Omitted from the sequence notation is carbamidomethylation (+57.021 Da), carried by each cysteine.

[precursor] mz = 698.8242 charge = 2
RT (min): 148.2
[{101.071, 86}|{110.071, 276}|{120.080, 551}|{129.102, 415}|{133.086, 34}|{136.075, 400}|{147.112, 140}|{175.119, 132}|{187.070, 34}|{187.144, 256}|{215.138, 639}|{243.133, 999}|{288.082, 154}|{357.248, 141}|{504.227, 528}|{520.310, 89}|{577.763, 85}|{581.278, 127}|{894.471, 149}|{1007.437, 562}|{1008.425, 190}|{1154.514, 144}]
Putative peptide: IEFPCDDYPIK, probability 0.99
Modifications: only the fixed ones; Formula: C64H93N13O20S; Monoisotopic mass: 1395.6381 Da; Bond coverage: 5 of 10; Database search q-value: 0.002; From protein: UPF0250 protein PP_4802 (PP_4802, Q88DM3); Protein's organism: Pseudomonas putida; Observed mass: 1395.634 Da; Stretches of unproven order: I1-E2, P4-D7, P9-I10
Marked peaks: 120.08 = immonium F, 129.10 = y1-H2O+, 136.08 = immonium Y, 147.11 = y1+, 215.14 = a2+, 243.13 = b2+, 357.25 = y3+, 504.23 = y8++, 520.31 = y4+, 577.76 = y9++, 1007.44 = y8+, 1154.51 = y9+

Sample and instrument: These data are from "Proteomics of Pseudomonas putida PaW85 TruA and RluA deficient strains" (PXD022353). The sample under study is from Pseudomonas putida KT2440. The sample: strain: PaW85 (KT2440 isogenic); material: whole cells; genotype: rluA deletion; medium: M9 glucose + casamino acids; time: mid-log phase. Peptides were generated by digestion with trypsin. Tandem mass spectra were obtained on LTQ Orbitrap XL.